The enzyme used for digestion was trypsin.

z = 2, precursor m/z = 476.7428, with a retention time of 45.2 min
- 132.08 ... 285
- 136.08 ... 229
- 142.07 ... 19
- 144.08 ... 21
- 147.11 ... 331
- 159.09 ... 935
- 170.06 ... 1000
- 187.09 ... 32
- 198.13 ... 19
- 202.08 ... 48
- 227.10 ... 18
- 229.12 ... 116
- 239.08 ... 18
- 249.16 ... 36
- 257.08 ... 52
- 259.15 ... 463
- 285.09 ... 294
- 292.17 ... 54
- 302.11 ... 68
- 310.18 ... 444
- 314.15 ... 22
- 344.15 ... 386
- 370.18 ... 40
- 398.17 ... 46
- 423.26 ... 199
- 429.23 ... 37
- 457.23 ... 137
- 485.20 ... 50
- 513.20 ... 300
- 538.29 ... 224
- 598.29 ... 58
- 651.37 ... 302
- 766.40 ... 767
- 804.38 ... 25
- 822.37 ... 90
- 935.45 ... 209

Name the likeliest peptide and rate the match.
{"WDLDLYK": "99%"}

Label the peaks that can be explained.
immonium Y 136.08 | y1 147.11 | immonium W 159.09 | int. DL 229.12 | y2-H2O 292.17 | b2 302.11 | y2 310.18 | int. DLD 344.15 | y3 423.26 | int. DLDL 457.23 | y4 538.29 | y5 651.37 | y6 766.40